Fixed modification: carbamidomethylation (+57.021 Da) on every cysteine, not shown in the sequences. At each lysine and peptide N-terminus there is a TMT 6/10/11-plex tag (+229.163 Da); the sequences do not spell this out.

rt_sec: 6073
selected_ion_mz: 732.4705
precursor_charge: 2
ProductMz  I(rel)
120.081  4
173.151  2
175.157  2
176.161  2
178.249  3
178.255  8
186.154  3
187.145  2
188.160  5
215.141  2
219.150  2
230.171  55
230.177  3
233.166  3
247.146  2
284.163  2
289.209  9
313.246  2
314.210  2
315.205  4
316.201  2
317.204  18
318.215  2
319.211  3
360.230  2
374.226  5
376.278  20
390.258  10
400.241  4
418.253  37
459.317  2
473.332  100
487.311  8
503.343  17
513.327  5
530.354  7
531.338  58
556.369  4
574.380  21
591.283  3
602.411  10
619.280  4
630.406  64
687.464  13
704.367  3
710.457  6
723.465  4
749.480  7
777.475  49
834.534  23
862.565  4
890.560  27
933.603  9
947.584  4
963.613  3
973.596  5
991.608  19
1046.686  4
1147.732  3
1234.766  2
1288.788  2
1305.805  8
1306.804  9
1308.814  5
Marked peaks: 473.332: y2, 630.406: b4, 531.338: b3, 230.171: whole tag, 777.475: b5, 418.253: b2, 890.560: b6, 834.534: y5, 574.380: y3, 376.278: y1, 991.608: b7, 317.204: b1, 503.343: a3, 687.464: y4, 390.258: a2, 602.411: a4, 933.603: y6, 289.209: a1, 749.480: a5, 513.327: b3-H2O, 973.596: b7-H2O, 862.565: a6, 120.081: immonium F, 723.465: precursor-H2O(2+), 1046.686: y7, 556.369: y3-H2O, 400.241: b2-H2O, 963.613: a7, 1147.732: y8, 215.141: int TL, 314.210: int TLV, 247.146: int VF, 360.230: int LVF, 219.150: int VF-CO, 187.145: int TL-CO
Leading candidate: STLVFLTPK 0.99
PTMs: only the fixed ones | Elemental formula: C64[13C]8H120N12[15N]2O17 | Monoisotopic mass: 1462.9165 Da | Precursor mass error: +6.8 ppm | Order not shown by the fragments: none

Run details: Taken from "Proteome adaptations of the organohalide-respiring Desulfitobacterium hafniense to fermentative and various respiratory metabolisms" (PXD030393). The sample is from Desulfitobacterium hafniense DCB-2. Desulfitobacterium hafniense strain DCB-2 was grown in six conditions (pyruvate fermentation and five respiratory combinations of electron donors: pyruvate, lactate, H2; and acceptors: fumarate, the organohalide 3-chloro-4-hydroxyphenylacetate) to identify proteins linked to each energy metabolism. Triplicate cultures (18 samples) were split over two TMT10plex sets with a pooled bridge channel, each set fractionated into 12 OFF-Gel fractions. Conditions of this sample: strain: DCB-2; material: cells; extract: OFF-Gel peptide fraction; fraction: 12. Protease for the digest: trypsin. Note that the data were acquired on Orbitrap Fusion Lumos with HCD fragmentation.